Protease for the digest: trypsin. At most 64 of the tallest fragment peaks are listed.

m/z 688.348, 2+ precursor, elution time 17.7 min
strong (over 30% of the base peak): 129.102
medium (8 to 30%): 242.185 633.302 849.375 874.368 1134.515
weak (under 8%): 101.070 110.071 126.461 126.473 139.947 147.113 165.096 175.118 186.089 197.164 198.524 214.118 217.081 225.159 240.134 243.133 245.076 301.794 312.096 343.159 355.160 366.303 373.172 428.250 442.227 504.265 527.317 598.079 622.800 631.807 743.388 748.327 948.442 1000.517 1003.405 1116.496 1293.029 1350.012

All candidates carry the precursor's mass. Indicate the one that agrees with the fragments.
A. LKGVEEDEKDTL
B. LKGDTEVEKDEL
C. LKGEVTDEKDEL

Pick C, LKGEVTDEKDEL. Matching b and y ions: 6 for A, 8 for B and 13 for C.

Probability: 0.99
Marked peaks:
  1134.515 y_10
  849.375 y_7
  242.185 b_2
  633.302 y_5
  631.807 y_11²⁺
  504.265 y_4
  243.133 y_2-H2O
  1116.496 y_10-H2O
  948.442 y_8
  743.388 b_7
  527.317 b_5
  428.250 b_4
  748.327 y_6
  1000.517 b_9
  225.159 b_2-NH3
  355.160 int(DEK-H2O)
  373.172 int(DEK)
  622.800 b_11²⁺